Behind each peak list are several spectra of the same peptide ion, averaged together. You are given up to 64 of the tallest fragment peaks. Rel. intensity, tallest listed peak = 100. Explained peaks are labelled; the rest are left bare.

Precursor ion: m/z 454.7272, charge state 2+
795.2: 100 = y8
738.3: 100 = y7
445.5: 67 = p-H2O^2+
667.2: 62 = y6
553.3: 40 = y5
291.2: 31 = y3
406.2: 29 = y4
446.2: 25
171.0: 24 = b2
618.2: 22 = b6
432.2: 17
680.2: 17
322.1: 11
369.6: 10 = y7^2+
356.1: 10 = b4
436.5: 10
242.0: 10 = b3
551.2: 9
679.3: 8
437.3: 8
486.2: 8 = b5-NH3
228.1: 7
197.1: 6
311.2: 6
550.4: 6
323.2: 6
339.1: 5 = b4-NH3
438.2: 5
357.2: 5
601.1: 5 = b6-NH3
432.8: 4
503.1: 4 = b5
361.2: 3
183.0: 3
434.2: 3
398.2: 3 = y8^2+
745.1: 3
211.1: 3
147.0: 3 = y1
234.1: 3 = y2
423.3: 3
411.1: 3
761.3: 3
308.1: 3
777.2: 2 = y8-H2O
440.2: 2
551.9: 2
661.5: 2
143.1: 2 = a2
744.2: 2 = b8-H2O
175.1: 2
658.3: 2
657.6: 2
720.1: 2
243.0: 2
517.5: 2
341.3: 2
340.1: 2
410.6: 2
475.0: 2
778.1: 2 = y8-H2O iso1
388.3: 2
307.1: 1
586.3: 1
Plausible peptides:
#1 LGANFDGSK, probability 0.99
Modified residues: none
Elemental formula: C39H61N11O14
Calculated monoisotopic mass: 907.4399 Da
Explained intensity: 72%
Cleavages seen: 8 of 8
Order not fixed by the main ion series: none

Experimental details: Sample organism: Escherichia coli. Acquired with CID fragmentation. The fragment scans are low resolution (about ±0.5 m/z).